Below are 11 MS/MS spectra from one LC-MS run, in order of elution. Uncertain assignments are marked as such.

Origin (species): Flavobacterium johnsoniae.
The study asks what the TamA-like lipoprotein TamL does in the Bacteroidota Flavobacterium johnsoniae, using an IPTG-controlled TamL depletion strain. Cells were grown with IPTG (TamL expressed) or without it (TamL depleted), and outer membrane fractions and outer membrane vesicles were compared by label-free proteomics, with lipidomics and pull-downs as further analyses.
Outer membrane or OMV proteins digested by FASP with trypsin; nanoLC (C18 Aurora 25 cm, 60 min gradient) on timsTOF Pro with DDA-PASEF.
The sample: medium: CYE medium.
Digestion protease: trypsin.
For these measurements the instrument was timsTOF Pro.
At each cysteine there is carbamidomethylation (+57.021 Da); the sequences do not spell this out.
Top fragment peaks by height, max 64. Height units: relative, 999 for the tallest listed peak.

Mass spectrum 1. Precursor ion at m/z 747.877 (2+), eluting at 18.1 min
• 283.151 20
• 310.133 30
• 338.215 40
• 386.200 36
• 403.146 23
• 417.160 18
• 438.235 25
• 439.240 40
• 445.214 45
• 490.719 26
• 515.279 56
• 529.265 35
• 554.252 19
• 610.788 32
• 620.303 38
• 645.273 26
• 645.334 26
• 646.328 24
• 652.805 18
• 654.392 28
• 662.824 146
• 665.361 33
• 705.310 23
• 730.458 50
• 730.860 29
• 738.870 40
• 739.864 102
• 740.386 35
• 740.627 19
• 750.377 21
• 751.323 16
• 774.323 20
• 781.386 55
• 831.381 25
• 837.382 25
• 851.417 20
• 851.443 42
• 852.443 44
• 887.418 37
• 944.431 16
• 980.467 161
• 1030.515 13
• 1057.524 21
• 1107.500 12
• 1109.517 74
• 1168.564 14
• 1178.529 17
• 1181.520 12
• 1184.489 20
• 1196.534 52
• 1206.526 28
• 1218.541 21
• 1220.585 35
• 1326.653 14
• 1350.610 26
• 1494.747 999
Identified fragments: 980.467 [y9], 1109.517 [y10 +E], 1196.534 [y11 +S], 515.279 [b5], 1178.529 [y11-H2O], 738.870 [p-H2O^2], 1494.747 [p]
Peptide: KGLSEKGIGM(ox)SDEK, 60%

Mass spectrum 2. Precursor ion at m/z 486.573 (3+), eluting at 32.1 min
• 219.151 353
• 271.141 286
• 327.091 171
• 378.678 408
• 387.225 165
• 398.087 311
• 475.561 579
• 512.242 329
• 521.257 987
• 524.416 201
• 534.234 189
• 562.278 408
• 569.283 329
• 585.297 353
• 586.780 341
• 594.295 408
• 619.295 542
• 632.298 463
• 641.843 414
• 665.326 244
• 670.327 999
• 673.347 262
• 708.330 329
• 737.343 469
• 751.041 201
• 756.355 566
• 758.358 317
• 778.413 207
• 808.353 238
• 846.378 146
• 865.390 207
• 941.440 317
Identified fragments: 562.278 [y4], 619.295 [y5 +G], 756.355 [y6 +H], 378.678 [y6^2], 941.440 [y8 +GQ], 594.295 [y10^2 +FV], 271.141 [b3 +NGV], 512.242 [y9-NH3^2]
Peptide: NGVFVGQHGSWNR, 90%
Modifications: none
Protein's organism: Flavobacterium johnsoniae

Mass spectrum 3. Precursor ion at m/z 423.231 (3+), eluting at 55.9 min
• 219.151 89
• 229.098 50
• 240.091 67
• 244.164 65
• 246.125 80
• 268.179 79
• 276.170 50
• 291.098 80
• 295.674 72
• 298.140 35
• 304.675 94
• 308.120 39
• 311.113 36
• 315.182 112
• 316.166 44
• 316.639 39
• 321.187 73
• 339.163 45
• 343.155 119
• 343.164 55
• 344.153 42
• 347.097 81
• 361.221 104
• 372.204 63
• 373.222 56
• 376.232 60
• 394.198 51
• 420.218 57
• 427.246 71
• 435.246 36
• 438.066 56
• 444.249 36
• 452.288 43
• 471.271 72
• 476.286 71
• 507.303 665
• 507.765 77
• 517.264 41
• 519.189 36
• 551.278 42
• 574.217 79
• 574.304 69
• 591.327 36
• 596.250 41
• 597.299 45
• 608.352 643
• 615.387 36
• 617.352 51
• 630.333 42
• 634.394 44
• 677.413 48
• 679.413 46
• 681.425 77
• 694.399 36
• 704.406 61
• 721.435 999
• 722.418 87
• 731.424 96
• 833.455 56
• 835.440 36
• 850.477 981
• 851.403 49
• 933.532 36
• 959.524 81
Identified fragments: 507.303 [y4], 608.352 [y5 +T], 721.435 [y6 +I], 361.221 [y6^2], 850.477 [y7 +E], 591.327 [y5-NH3], 295.674 [y5-H2O^2], 704.406 [y6-NH3], 833.455 [y7-NH3], 276.170 [int(FK)], 343.164 [int(NVE)]
Peptide: GFNVEITGFKR, 90%
Modifications: none
Protein's organism: Flavobacterium johnsoniae

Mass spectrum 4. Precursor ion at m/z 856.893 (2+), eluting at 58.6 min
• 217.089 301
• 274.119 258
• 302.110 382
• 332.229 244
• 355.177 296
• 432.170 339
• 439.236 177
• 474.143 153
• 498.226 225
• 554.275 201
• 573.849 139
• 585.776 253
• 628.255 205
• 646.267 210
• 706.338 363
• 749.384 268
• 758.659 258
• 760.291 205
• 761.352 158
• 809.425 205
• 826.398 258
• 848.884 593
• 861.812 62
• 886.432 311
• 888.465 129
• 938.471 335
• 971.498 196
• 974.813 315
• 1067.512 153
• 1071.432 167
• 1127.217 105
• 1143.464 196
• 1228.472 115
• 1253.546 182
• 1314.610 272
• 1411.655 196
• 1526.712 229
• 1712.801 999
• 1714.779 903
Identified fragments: 332.229 [y3 +GKK], 938.471 [y7], 1067.512 [y8 +E], 1411.655 [y11 +VNM], 706.338 [y11^2], 1526.712 [y12 +D], 302.110 [b2 +WD], 646.267 [b5 +VNM], 628.255 [b5-H2O], 1071.432 [b8-H2O], 274.119 [a2]
Peptide: WDVNMEWQYEGKK, 90%
Modifications: none

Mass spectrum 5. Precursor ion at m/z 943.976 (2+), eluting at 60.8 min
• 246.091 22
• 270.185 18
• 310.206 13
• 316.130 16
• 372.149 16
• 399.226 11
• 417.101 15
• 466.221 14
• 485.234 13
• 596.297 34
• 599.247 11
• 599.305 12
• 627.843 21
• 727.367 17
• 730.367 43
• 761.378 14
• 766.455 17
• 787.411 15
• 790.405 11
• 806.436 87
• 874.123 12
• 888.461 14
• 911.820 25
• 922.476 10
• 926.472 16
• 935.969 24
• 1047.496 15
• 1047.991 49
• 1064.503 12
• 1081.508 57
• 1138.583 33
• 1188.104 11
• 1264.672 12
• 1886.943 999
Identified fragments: 596.297 [y5], 806.436 [y7 +PI], 730.367 [y13^2], 485.234 [b5], 1081.508 [b10], 599.247 [b6-NH3], 1886.943 [p]
Peptide: DAQIGMQHSIPISTNFK, 90%
Modifications: none

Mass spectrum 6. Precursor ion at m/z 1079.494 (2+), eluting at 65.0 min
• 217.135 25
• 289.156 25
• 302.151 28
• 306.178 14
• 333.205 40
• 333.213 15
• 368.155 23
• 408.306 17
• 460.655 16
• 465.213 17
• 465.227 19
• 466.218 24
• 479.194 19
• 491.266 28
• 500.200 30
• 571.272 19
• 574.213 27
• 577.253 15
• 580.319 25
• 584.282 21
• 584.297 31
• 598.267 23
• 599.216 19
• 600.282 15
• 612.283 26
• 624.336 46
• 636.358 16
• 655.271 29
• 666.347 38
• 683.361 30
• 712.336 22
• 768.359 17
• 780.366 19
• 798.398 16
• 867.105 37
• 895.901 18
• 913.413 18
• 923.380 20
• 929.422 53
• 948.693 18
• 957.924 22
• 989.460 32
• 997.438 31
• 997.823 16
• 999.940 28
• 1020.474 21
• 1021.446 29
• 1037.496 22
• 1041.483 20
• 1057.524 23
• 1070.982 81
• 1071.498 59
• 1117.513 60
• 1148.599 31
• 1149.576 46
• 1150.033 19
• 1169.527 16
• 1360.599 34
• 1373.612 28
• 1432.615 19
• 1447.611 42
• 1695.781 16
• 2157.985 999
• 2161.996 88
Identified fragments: 333.213 [y3 +SVK], 624.336 [y5 +YQ], 989.460 [y8 +SDY], 1117.513 [y9 +Q], 1360.599 [y11 +DQ], 1447.611 [y12 +S], 302.151 [b3 +MIG], 465.213 [b4 +Y], 612.283 [b5 +F], 798.398 [b7 +VS], 913.413 [b8 +D], 1041.483 [b9 +Q], 1169.527 [b10 +Q], 780.366 [b7-H2O], 217.135 [a2], 1070.982 [p-NH3^2], 2157.985 [p]
Peptide: MIGYFVSDQQSDYYQSVK, 99%
Modifications: none
Protein's organism: Flavobacterium johnsoniae

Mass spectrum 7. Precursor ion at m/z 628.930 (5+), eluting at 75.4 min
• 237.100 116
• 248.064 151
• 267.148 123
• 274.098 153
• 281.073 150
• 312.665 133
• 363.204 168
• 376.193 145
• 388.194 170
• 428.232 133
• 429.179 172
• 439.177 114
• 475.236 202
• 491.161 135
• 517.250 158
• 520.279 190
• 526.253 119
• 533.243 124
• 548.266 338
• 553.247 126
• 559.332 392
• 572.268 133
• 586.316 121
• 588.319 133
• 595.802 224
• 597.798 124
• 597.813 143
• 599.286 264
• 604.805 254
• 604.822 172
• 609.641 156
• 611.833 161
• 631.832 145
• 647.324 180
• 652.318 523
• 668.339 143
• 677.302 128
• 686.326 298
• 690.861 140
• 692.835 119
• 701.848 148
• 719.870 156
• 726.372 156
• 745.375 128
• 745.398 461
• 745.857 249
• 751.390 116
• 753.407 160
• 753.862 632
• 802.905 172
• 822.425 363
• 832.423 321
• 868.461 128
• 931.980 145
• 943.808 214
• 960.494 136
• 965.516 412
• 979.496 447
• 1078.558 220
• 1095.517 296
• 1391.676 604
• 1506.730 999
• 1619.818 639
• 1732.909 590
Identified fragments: 559.332 [y4], 745.398 [y6 +AD], 832.423 [y7 +S], 979.496 [y8 +F], 1078.558 [y9 +V], 668.339 [y11^2 +QE], 1506.730 [y13 +NG], 753.862 [y13^2], 1619.818 [y14 +I], 1732.909 [y15 +L], 965.516 [b9], 611.833 [b12^2 +VAS], 595.802 [y10-NH3^2], 631.832 [b13-NH3^2], 1391.676 [b14-NH3], 553.247 [int(PGNHF)], 652.318 [int(PGNHFV)]
Peptide: LTVPGNHFVVASGELINGQEVFSADHFKK, 90%
Modifications: none
Protein's organism: Flavobacterium johnsoniae

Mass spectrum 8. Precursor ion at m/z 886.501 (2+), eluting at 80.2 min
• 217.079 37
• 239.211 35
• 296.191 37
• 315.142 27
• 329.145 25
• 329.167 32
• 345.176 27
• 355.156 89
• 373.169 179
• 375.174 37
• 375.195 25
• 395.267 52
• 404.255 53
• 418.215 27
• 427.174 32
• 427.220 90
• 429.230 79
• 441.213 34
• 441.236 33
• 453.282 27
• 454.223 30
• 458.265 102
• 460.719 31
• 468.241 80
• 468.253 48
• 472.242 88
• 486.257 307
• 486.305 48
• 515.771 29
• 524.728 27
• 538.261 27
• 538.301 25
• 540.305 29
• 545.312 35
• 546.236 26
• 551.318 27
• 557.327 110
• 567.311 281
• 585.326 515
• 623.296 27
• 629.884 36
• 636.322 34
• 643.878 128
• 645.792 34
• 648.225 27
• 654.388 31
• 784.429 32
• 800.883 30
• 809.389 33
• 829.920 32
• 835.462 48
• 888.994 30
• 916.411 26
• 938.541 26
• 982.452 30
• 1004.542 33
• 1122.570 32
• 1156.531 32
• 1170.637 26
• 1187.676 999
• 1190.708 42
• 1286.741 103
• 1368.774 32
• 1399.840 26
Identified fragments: 404.255 [y4], 835.462 [y8], 1187.676 [y12], 1286.741 [y13 +V], 643.878 [y13^2], 1399.840 [y14 +L], 373.169 [b4], 486.257 [b5 +L], 585.326 [b6 +V], 1368.774 [b14], 1170.637 [y12-NH3], 355.156 [b4-H2O], 468.241 [b5-H2O], 567.311 [b6-H2O], 345.176 [a4], 458.265 [a5], 557.327 [a6], 538.301 [int(PAAINA)]
Peptide: GDTVLVPAAINAFVLSGK, 90%
Modifications: none
Protein's organism: Flavobacterium johnsoniae

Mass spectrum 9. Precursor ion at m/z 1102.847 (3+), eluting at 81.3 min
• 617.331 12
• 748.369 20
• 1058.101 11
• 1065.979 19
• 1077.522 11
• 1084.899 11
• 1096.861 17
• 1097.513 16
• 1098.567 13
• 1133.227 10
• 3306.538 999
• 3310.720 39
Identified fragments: 617.331 [y5], 748.369 [y6 +M], 1077.522 [y9 +SLE], 1096.861 [p-H2O^3], 3306.538 [p]
Peptide: EGFNSEEASEVIHKEIEEATSLEMPMLEK, 60%

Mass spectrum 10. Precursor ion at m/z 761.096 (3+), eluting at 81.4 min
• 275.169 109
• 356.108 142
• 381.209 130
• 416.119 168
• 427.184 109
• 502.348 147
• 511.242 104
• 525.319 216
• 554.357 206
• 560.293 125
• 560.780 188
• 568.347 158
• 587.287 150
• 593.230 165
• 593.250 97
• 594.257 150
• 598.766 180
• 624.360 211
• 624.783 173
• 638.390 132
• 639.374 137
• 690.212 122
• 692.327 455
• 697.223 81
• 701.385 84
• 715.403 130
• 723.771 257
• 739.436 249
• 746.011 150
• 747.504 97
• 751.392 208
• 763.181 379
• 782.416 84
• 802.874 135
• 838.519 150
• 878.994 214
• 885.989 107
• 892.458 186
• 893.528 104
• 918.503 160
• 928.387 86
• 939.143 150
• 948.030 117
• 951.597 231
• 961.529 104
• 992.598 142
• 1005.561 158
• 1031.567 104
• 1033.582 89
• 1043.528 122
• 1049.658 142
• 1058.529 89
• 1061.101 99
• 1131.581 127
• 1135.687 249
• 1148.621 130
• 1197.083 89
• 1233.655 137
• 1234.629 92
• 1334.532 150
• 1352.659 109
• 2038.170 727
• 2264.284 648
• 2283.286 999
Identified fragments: 275.169 [y2 +QK], 638.390 [y5 +HLI], 838.519 [y7 +IS], 951.597 [y8 +I], 1135.687 [y10 +SP], 568.347 [y10^2], 2038.170 [y18], 593.250 [b5], 692.327 [b6 +V], 918.503 [b8 +LL], 1031.567 [b9 +L], 1233.655 [b11 +DS]
Peptide: DKGYEVLLLDSPIISHLIQK, 98%
Modifications: none
Protein's organism: Flavobacterium johnsoniae

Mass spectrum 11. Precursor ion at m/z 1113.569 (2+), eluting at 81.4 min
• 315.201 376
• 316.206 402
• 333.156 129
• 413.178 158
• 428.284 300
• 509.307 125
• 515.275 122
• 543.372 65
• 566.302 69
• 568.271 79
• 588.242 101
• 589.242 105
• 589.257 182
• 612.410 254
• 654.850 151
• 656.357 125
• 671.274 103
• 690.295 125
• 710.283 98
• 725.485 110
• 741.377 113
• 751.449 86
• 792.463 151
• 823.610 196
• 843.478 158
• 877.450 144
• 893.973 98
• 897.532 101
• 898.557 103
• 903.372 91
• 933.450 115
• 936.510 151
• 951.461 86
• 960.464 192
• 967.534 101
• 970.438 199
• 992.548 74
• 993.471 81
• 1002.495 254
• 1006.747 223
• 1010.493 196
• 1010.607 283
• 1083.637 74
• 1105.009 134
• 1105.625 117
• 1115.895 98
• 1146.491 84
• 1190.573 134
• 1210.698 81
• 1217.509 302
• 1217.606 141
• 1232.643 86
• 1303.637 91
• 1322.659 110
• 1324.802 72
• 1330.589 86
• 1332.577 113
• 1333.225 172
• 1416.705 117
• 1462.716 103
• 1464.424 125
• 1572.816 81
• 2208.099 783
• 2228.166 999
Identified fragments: 315.201 [y3 +PAK], 428.284 [y4 +L], 612.410 [y6 +AL], 725.485 [y7 +I], 1010.607 [y10 +NGN], 1210.698 [y12 +EA], 588.242 [b5], 903.372 [b7 +EW], 1330.589 [b11]
Peptide: YGGYFEWLEANGNIALLPAK, 45% or YGGYFEWLEANGNLALLPAK, 45%
The sequence fits with Ile and with Leu.